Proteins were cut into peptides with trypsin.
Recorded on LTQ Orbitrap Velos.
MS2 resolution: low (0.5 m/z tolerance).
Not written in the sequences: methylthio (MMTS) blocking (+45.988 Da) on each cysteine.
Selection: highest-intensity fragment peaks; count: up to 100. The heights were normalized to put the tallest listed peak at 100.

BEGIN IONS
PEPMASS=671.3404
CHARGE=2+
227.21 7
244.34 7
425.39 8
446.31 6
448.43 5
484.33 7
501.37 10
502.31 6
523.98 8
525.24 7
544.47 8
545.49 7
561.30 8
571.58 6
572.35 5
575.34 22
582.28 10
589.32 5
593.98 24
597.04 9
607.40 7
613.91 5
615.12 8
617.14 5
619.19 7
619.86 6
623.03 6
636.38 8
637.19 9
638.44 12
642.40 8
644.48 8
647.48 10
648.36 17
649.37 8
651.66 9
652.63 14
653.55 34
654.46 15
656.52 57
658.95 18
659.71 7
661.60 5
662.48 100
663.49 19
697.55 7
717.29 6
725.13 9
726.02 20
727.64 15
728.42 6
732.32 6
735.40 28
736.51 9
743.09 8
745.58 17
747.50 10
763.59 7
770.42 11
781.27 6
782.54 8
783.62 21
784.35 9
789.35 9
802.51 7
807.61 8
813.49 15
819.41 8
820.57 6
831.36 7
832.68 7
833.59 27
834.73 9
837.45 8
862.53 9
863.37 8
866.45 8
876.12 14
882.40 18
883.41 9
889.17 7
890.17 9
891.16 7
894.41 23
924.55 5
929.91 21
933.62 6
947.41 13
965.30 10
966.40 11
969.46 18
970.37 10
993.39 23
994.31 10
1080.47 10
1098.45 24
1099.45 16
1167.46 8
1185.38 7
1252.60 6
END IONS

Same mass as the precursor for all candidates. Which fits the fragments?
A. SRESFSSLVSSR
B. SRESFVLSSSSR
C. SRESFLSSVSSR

A, SRESFSSLVSSR. Series b and y, matched ions: 14 for A, 11 for B and 12 for C.

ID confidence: 0.99
Fragment ions: 227.21 b2-NH3, 561.30 y5, 589.32 b5-H2O, 648.36 y6, 649.37 y6 isotope, 662.48 prec-H2O²⁺, 717.29 y7-H2O, 735.40 y7, 736.51 y7 isotope, 781.27 b7, 866.45 a8, 882.40 y8, 883.41 y8 isotope, 894.41 b8, 969.46 y9, 970.37 y9 isotope, 993.39 b9, 994.31 b9 isotope, 1080.47 b10, 1098.45 y10, 1099.45 y10 isotope, 1167.46 b11